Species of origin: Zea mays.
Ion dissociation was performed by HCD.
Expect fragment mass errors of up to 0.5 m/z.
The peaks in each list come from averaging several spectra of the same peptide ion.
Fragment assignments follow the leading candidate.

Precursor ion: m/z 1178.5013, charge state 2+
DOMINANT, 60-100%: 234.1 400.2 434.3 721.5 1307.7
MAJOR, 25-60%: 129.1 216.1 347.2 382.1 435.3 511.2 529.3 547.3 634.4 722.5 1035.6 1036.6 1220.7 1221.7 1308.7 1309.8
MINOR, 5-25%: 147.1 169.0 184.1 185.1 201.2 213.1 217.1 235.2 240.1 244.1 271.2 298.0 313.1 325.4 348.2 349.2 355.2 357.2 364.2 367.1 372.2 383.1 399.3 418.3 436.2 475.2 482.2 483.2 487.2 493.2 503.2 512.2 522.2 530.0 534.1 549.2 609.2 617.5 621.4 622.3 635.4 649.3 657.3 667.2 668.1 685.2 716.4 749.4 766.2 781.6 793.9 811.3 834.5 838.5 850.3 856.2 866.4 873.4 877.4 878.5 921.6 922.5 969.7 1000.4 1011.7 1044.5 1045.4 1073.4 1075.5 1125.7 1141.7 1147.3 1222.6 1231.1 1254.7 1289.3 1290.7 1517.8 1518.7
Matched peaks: 147.1 -> y1, 234.1 -> y2, 347.2 -> y3, 434.3 -> y4, 547.3 -> y5, 634.4 -> y6, 721.5 -> y7, 834.5 -> y8, 921.6 -> y9, 1035.6 -> y10, 1220.7 -> y12, 1307.7 -> y13, 1517.8 -> y15, 216.1 -> y2-H2O, 184.1 -> b3-H2O, 271.2 -> b4-H2O, 487.2 -> b6-H2O, 811.3 -> a8, 435.3 -> y4 iso1, 635.4 -> y6 iso1, 722.5 -> y7 iso1, 1221.7 -> y12 iso1, 1308.7 -> y13 iso1, 1518.7 -> y15 iso1
Top candidate: SGGSSES(+79.97)S(+79.97)PLSGQNSLSSLSISK, 0.45; SGGSS(+79.97)ESS(+79.97)PLSGQNSLSSLSISK, 0.15; S(+79.97)GGSSESS(+79.97)PLSGQNSLSSLSISK, 0.15; SGGS(+79.97)SESS(+79.97)PLSGQNSLSSLSISK, 0.15
Too few site-determining ions to place the modification firmly.